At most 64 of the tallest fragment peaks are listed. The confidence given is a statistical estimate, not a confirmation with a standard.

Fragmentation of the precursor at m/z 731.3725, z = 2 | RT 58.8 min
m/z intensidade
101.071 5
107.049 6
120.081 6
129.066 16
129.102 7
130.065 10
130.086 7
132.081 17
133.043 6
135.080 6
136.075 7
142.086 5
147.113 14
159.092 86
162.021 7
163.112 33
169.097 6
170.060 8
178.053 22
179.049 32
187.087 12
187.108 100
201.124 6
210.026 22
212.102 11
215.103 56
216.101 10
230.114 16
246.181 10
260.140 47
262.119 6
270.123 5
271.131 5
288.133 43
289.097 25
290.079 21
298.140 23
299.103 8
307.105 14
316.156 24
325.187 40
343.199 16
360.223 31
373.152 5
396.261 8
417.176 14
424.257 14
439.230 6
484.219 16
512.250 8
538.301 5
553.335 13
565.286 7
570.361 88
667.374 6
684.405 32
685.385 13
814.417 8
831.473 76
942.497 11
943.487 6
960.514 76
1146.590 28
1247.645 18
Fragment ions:
m/z 147.113: y1
m/z 246.181: y2
m/z 360.223: y3
m/z 570.361: y5
m/z 684.405: y6
m/z 831.473: y7
m/z 960.514: y8
m/z 1146.590: y9
m/z 1247.645: y10
m/z 215.103: b2
m/z 129.102: y1-H2O
m/z 130.086: y1-NH3
m/z 343.199: y3-NH3
m/z 553.335: y5-NH3
m/z 667.374: y6-NH3
m/z 942.497: y8-H2O
m/z 943.487: y8-NH3
m/z 565.286: y9-NH3++
m/z 298.140: b3-H2O
m/z 484.219: b4-H2O
m/z 187.108: a2
m/z 201.124: int. VT
m/z 212.102: int. NP
m/z 260.140: int. TW-CO
m/z 262.119: int. FN
m/z 270.123: int. TW-H2O
m/z 288.133: int. TW
m/z 325.187: int. NPL
m/z 417.176: int. TWE
m/z 424.257: int. PLNV
m/z 439.230: int. NPLN
m/z 120.081: imm(F)
m/z 159.092: imm(W)
Interpretation: DVTWEFNPLNVK 99%
Modified residues: none; Mass error: +0.3 ppm; Share of listed intensity explained: 70%; Cleavages seen: 9 of 11

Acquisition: Proteolysis: trypsin. Instrument: Q Exactive, HCD.